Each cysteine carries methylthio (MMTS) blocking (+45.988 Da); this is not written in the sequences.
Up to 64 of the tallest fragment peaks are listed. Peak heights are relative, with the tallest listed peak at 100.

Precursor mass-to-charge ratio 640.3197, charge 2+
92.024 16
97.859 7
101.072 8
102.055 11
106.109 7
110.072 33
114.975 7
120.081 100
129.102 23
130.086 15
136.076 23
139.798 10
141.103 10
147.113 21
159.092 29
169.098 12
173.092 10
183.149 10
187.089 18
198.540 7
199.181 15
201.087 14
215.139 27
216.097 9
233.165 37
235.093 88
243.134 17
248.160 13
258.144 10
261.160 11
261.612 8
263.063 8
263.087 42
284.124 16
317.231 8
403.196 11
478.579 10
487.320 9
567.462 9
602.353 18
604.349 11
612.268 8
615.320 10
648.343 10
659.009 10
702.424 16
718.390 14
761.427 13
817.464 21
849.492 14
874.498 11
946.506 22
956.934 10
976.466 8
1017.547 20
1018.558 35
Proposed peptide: CLAEVEDLITK - 99%
Chemical formula: C54H94N12O19S2
Theoretical neutral mass: 1278.6200 Da
Error: +3.8 ppm
Bonds covered: 6 of 10
Order not fixed by the main ion series: C1-L2, E6-I9
Annotated peaks: 102.055 -> immonium E; 129.102 -> y1-H2O; 130.086 -> y1-NH3; 147.113 -> y1; 235.093 -> a2; 248.160 -> y2; 263.087 -> b2; 718.390 -> y6; 817.464 -> y7; 946.506 -> y8; 1017.547 -> y9

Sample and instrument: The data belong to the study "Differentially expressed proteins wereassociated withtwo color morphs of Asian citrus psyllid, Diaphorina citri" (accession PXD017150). Species: Diaphorina citri. The digest was prepared with trypsin. Spectrometer: Q Exactive.